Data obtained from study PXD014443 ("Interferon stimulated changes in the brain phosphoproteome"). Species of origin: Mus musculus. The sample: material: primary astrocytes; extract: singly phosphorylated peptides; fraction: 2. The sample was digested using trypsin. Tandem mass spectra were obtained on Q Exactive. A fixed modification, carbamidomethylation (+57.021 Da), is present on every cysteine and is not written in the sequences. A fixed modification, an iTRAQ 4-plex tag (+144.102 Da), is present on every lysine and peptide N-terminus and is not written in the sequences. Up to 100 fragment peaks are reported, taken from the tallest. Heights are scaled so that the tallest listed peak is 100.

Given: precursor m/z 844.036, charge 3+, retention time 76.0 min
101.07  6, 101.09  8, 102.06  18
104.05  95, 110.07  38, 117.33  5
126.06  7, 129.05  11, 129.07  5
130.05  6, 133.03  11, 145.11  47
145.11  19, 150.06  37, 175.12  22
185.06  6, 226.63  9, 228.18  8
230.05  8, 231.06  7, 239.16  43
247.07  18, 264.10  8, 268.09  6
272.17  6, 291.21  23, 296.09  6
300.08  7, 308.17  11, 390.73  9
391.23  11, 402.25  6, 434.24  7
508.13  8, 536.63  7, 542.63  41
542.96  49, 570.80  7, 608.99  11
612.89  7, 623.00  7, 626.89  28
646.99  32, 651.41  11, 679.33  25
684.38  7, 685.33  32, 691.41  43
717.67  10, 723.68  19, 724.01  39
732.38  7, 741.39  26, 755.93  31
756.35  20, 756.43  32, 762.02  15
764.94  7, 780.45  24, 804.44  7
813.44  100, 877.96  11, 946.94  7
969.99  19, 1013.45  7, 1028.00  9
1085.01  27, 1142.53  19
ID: YAKESLKEEDES[Phospho]DDDNM [almost certain, 99%]
PTMs: phosphorylation on S12; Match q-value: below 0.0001; Organism: Mus musculus; Observed mass: 2529.086 Da; Order not fixed by the main ion series: A2-K3, L6-K7, S12-D15
Marked peaks: 150.06 = y1 +M | 264.10 = y2 +N | 308.17 = b1 +Y | 651.41 = b3 +AK | 780.45 = b4 +E | 390.73 = b4(2+) | 434.24 = b5(2+) +S | 626.89 = b7(2+) +LK | 691.41 = b8(2+) +E | 755.93 = b9(2+) +E | 813.44 = b10(2+) +D | 877.96 = b11(2+) +E | 247.07 = y2-17 | 804.44 = b10-18(2+) | 969.99 = b13-98(2+) | 1085.01 = b15-98(2+) | 102.06 = imm E | 104.05 = imm M | 145.11 = tag ion | 756.43 = b9(2+) isotope